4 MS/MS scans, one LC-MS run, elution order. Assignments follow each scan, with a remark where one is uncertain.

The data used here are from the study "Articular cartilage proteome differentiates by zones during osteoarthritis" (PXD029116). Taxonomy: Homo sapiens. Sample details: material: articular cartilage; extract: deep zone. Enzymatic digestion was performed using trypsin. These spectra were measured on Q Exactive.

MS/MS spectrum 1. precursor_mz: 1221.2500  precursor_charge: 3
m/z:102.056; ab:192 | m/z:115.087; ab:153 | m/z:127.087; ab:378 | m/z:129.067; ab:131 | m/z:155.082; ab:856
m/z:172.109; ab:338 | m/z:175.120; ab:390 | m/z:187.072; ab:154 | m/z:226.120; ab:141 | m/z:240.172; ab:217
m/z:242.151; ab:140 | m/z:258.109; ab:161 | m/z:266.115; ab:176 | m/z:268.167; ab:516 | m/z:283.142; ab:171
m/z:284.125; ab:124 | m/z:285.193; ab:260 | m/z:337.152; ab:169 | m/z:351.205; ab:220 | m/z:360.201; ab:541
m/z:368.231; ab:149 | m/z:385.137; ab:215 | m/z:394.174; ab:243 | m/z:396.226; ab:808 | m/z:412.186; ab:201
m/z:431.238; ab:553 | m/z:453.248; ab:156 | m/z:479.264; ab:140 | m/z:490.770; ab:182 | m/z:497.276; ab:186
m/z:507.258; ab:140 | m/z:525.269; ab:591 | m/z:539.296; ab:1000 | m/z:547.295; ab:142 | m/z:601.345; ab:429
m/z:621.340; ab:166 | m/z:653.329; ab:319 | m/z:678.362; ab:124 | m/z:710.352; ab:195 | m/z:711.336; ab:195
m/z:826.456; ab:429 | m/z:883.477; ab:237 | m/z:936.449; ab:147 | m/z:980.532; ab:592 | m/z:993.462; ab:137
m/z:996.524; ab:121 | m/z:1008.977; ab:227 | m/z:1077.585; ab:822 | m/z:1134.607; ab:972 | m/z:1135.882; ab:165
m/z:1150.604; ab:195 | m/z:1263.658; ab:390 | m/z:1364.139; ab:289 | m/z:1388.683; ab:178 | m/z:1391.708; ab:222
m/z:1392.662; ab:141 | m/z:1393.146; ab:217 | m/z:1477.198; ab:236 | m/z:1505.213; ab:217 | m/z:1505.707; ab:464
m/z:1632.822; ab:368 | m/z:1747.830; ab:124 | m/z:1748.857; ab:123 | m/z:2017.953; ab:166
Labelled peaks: 175.120 y1 +R, 360.201 y3 +GQ, 431.238 y4 +A, 601.345 y6 +GL, 826.456 y8 +PQ, 883.477 y9 +G, 980.532 y10 +P, 490.770 y10++, 1077.585 y11 +P, 539.296 y11++, 1134.607 y12 +G, 1263.658 y13 +E, 1391.708 y15 +GA, 1632.822 y18 +GPS, 1747.830 y19 +D, 1008.977 y22++ +PGD, 1364.139 y29++, 1392.662 y30++ +G, 1505.213 y33++ +GPA, 129.067 b2 +AG, 258.109 b3 +E, 412.186 b5 +PG, 525.269 b6 +L, 653.329 b7 +Q, 710.352 b8 +G, 337.152 b4-H2O, 394.174 b5-H2O, 507.258 b6-H2O, 497.276 a6, 127.087 internal PG-CO, 155.082 internal PG, 187.072 internal GE, 226.120 internal PQ, 242.151 internal LQ, 266.115 internal GEP-H2O, 268.167 internal PGL, 283.142 internal QGP, 284.125 internal GEP, 385.137 internal PGDD, 396.226 internal PGLQ, 453.248 internal PGLQG, 102.056 Imm-E, 1505.707 y33++ isotope
Proposed sequence: AGEPGLQGPAGPP[+15.9949]GEKGEPGDDGPSGAEGPPGPQGLAGQR (confidence 0.60)

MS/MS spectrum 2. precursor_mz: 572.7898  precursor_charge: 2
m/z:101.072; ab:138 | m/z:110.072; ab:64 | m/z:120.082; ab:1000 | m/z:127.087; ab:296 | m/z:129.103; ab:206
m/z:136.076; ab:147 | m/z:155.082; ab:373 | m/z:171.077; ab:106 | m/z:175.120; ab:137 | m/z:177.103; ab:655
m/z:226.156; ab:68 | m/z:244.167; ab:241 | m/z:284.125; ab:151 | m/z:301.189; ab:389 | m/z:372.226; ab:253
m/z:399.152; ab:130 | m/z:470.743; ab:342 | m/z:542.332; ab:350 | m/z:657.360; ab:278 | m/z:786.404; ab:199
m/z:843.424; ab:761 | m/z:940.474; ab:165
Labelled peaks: 244.167 y2 +PK, 301.189 y3 +G, 372.226 y4 +A, 542.332 y6 +GL, 657.360 y7 +D, 786.404 y8 +Q[+0.9840], 843.424 y9 +G, 940.474 y10 +P, 470.743 y10++, 129.103 y1-H2O, 226.156 y2-H2O, 177.103 a2, 127.087 internal PG-CO, 155.082 internal PG, 284.125 internal PGQ[+0.9840], 399.152 internal PGQ[+0.9840]D, 120.082 Imm-F
Proposed sequence: GFPGQ[+0.9840]DGLAGPK (confidence 0.99)
Modifications: deamidation on Q5
Monoisotopic mass: 1143.5560 Da
Intensity explained: 91%
From protein: Collagen alpha-1(II) chain (COL2A1, P02458)
Location: 516-527

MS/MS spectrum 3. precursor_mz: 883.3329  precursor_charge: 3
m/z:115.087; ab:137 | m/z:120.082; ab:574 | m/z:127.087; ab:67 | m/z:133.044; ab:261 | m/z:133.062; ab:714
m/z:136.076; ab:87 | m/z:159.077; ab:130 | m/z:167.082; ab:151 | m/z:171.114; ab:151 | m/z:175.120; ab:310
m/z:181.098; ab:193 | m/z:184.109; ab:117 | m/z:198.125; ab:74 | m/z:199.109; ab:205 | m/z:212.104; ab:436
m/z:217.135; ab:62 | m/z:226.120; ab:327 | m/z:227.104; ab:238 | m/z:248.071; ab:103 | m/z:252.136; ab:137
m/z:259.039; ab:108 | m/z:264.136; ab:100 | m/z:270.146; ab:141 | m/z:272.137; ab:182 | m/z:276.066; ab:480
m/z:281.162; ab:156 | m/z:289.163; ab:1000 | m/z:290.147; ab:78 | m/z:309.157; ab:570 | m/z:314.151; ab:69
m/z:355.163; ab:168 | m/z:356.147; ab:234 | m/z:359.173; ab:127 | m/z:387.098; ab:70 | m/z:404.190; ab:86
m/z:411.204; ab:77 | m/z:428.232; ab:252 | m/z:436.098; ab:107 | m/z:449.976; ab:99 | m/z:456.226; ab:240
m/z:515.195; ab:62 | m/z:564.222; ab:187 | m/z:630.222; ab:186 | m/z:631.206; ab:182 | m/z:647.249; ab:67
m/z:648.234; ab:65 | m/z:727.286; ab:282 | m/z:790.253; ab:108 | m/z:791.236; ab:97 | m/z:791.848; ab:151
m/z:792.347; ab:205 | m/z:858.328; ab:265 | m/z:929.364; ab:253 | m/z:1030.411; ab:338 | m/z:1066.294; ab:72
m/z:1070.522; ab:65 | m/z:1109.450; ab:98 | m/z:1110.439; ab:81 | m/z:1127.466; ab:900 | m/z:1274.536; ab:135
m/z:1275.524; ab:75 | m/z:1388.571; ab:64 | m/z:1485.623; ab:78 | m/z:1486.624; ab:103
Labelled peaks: 175.120 y1 +R, 289.163 y2 +N, 404.190 y3 +D, 564.222 y4 +C[+57.0215], 727.286 y5 +Y, 858.328 y6 +M, 929.364 y7 +A, 1030.411 y8 +T, 1127.466 y9 +P, 1274.536 y10 +F, 1388.571 y11 +N, 1485.623 y12 +P, 791.848 y13++ +P, 276.066 b2 +DC[+57.0215], 631.206 b5 +PQ[+0.9840]E, 791.236 b6 +C[+57.0215], 1066.294 b8 +DC[+57.0215], 272.137 y2-NH3, 1109.450 y9-H2O, 1110.439 y9-NH3, 248.071 a2, 171.114 internal PT-CO, 181.098 internal PT-H2O, 184.109 internal PN-CO, 199.109 internal PT, 212.104 internal PN, 227.104 internal PQ[+0.9840], 252.136 internal PTA-H2O, 270.146 internal PTA, 309.157 internal PPN, 356.147 internal PQ[+0.9840]E, 359.173 internal PNF, 436.098 internal C[+57.0215]DC[+57.0215], 456.226 internal PPNF, 120.082 Imm-F, 133.044 Imm-C(cam), 136.076 Imm-Y, 792.347 y13++ isotope, 1486.624 y12 isotope
Proposed sequence: DC[+57.0215]PQ[+0.9840]EC[+57.0215]DC[+57.0215]PPNFPTAMYC[+57.0215]DNR (confidence 0.85); DC[+57.0215]PQEC[+57.0215]DC[+57.0215]PPNFPTAMYC[+57.0215]DNR picked at isotope +1 (confidence 0.05)
A deamidated peptide is hard to tell from a heavier isotope of the unmodified one.
Modifications: carbamidomethylation on C2, deamidation on Q4, carbamidomethylation on C6, carbamidomethylation on C8 and carbamidomethylation on C18
Monoisotopic mass: 2646.9542 Da
Intensity explained: 73%
From protein: Fibromodulin (FMOD, Q06828)
Location: 75-95

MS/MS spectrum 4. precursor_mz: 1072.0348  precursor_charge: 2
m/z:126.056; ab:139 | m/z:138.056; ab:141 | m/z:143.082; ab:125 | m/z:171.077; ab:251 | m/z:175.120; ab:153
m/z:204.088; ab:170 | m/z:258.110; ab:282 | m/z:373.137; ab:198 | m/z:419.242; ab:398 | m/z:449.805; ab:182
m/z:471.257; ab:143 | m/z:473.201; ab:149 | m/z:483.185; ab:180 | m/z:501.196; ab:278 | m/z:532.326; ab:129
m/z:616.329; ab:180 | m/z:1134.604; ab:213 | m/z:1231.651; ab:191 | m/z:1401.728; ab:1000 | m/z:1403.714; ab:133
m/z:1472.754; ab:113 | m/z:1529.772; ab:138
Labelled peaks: 175.120 y1 +R, 419.242 y3 +PF, 532.326 y4 +L, 1134.604 y10, 1231.651 y11 +P, 616.329 y11++, 1401.728 y13 +P[+15.9949]G, 1472.754 y14 +A, 1529.772 y15 +G, 143.082 internal P[+15.9949]G-CO, 171.077 internal P[+15.9949]G, 258.110 internal P[+15.9949]GS, 373.137 internal P[+15.9949]GSD, 501.196 internal P[+15.9949]GSDGA
Proposed sequence: AGLP[+15.9949]GSDGAP[+15.9949]GPP[+15.9949]GTSLMLPFR (confidence 0.35)